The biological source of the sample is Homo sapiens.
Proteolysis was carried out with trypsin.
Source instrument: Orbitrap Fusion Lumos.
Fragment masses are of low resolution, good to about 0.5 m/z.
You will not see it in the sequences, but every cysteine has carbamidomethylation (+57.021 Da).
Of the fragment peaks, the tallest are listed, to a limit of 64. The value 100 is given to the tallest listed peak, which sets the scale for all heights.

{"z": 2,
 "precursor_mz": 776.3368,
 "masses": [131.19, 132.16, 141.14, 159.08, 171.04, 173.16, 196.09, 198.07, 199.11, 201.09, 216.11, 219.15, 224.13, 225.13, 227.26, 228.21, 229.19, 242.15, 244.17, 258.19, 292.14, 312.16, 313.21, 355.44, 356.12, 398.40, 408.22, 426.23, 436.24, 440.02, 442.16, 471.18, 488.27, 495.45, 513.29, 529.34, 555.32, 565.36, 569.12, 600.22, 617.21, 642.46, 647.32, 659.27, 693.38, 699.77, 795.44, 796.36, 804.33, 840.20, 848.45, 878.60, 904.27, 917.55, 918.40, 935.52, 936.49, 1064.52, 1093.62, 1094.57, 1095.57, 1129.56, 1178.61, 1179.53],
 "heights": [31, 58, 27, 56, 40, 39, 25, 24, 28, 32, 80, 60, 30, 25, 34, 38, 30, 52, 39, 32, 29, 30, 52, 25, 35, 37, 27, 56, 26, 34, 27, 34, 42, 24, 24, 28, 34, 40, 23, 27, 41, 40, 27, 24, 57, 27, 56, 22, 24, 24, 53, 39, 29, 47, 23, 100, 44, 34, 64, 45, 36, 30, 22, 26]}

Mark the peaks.
132.16 y1 | 219.15 y2 | 647.32 y6 | 848.45 y8 | 935.52 y9 | 1064.52 y10 | 1178.61 y11 | 159.08 b2 | 488.27 b5 | 617.21 b6 | 1129.56 b11 | 141.14 b2-H2O | 242.15 b3-H2O | 356.12 b4-H2O | 600.22 b6-NH3 | 131.19 a2 | 936.49 y9 isotope

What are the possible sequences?
ASTNNESSNHSFGSL, probability 99%

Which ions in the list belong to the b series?
b2, b5, b6 and b11.